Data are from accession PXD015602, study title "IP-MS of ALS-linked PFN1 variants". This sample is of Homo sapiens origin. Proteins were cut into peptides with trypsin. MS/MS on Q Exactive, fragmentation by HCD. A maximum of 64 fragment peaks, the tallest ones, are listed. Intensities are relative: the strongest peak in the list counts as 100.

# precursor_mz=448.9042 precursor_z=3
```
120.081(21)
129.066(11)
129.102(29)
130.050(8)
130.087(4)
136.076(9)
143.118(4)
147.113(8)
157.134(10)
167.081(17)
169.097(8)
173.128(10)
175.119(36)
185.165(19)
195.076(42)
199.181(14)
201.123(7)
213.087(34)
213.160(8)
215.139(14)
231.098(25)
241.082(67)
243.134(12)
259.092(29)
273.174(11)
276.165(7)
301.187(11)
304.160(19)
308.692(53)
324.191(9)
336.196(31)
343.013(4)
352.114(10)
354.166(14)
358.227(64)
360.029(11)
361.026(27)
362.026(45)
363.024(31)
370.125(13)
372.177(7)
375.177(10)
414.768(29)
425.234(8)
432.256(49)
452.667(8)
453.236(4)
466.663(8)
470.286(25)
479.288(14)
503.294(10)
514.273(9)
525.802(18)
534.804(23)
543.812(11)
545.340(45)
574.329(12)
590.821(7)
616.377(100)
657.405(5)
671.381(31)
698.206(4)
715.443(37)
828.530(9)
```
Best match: EEEELVALKER
How sure: 99%
Elemental formula: C57H97N15O22; Calculated monoisotopic mass: 1343.6933 Da; Bond coverage: 9 of 10; Observed mass: 1343.691 Da
Fragment ions: 175.119 y1, 185.165 int(LV-28), 213.160 int(LV), 215.139 int(EL-28), 231.098 a2, 241.082 b2-18, 243.134 int(EL), 259.092 b2, 273.174 y4^2, 304.160 y2, 308.692 y5^2, 354.166 int(EEL-18), 358.227 y6^2, 370.125 b3-18, 372.177 int(EEL), 414.768 y7^2, 432.256 y3, 470.286 y8-18^2, 479.288 y8^2, 534.804 y9-18^2, 543.812 y9^2, 545.340 y4, 616.377 y5, 715.443 y6, 828.530 y7